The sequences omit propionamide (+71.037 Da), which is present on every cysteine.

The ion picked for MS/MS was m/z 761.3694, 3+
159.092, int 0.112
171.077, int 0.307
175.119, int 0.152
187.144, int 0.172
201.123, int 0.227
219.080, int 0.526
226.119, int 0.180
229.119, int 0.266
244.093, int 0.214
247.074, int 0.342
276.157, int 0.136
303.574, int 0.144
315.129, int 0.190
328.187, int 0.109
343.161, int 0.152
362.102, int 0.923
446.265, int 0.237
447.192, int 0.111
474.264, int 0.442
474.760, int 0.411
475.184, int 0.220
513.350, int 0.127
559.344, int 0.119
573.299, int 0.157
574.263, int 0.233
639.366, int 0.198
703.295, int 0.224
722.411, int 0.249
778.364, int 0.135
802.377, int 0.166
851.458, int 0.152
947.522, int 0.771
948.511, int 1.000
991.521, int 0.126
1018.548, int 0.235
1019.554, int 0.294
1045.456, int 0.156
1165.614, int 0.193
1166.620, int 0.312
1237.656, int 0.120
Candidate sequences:
  DMDLVEVNEAFAPQ[Deamidated]YLAVEK (0.99)
Modifications: deamidation on Q14 | Chemical formula: C102H156N22O35S | Mass error: +1.7 ppm | Matched intensity: 65% | Bond coverage: 15 of 19 | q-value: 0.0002 | Species: Bos taurus | Precursor neutral mass: 2281.086 Da | Stretches of unproven order: D1-M2, N8-E9, A17-V18, E19-K20
Ions assigned: 276.16 is y2 | 446.27 is y4 | 559.34 is y5 | 722.41 is y6 | 851.46 is y7 | 948.51 is y8 | 474.76 is y8(2+) | 1019.55 is y9 | 1166.62 is y10 | 1237.66 is y11 | 247.07 is b2 | 362.10 is b3 | 475.18 is b4 | 574.26 is b5 | 703.30 is b6 | 802.38 is b7 | 1045.46 is b9 | 219.08 is a2 | 447.19 is a4 | 201.12 is int. DL-CO | 229.12 is int. DL | 244.09 is int. NE | 328.19 is int. DLV | 343.16 is int. EVN

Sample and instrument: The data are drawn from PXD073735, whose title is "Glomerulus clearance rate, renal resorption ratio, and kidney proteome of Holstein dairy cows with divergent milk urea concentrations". Taxonomy: Bos taurus. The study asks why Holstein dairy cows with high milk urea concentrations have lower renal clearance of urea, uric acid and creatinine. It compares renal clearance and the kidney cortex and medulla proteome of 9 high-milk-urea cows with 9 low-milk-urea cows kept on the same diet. Sample conditions: strain: German Holstein; material: kidney cortex and medulla; medium: total mixed ration, 15% crude protein. Proteins were cut into peptides with trypsin. MS/MS acquired on Q Exactive HF.